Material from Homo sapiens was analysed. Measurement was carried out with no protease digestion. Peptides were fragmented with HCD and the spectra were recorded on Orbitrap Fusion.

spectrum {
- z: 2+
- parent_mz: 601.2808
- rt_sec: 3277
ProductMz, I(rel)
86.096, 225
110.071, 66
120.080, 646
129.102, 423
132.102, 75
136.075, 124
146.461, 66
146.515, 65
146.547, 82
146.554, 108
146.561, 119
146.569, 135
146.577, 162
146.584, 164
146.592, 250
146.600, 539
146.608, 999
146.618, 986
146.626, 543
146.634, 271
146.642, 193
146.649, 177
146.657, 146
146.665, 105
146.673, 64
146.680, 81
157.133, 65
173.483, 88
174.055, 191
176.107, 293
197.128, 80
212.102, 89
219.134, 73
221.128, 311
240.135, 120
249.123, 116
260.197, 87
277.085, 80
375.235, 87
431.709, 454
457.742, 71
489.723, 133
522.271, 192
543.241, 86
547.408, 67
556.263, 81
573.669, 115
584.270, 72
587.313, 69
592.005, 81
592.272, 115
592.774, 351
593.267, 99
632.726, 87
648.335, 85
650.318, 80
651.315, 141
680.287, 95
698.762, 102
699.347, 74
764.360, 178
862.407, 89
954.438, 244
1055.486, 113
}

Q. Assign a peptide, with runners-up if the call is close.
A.
- [Gln->pyro-Glu]-QLDPNEM[Oxidation]RTV 99%

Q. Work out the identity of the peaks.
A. 219.134: y(2) +TV, 375.235: y(3) +R, 522.271: y(4) +M[Oxidation], 651.315: y(5) +E, 862.407: y(7) +PN, 431.709: y(7)^2+, 680.287: b(6), 587.313: y(5)-CH4SO, 197.128: a(2), 592.272: parent-H2O^2+, 592.774: parent-NH3^2+, 86.096: L/I immonium

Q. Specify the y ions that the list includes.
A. y2, y3, y4, y5 and y7.

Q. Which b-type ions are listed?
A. b6.

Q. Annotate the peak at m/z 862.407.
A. m/z 862.407 = y(7); the last 7 residues (PNEMRTV), charge 1+.